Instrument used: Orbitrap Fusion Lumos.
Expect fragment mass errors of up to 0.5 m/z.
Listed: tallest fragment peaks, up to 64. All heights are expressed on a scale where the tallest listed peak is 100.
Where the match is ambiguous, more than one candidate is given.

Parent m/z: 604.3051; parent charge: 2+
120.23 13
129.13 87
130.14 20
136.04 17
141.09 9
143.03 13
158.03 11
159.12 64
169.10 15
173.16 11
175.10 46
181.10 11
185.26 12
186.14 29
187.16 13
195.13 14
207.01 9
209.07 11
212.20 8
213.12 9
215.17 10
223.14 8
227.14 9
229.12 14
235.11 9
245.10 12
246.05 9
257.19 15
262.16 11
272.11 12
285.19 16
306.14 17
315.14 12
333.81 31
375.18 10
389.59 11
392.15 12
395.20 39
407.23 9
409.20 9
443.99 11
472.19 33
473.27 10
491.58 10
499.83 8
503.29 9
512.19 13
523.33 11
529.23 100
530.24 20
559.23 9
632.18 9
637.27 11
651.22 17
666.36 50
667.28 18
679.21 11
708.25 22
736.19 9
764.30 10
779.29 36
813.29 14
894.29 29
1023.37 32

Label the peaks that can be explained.
y1 +R = 175.10 | y2 +S = 262.16 | y3 +L = 375.18 | y4 +P = 472.19 | y5 +G = 529.23 | y6 +H = 666.36 | y6^2 = 333.81 | y7 +F = 813.29 | y7^2 = 407.23 | b2 +(-17.03)-QP = 209.07 | b3 +W = 395.20 | b5 +FH = 679.21 | b6 +G = 736.19 | y1-17 = 158.03 | y2-17 = 245.10 | a2 = 181.10 | a5 = 651.22 | a6 = 708.25 | Imm-W = 159.12 | y4 iso1 = 473.27 | y5 iso1 = 530.24 | y6 iso1 = 667.28

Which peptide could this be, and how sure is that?
(-17.03)-QPWFHGPLSR (99%)

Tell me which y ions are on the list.
y1, y2, y3, y4, y5, y6 and y7.

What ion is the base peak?
At m/z 529.23: y5, corresponding to the last 5 residues (GPLSR), charge 1+.

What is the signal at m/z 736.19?
m/z 736.19: b6, the first 6 residues (QPWFHG), charge 1+.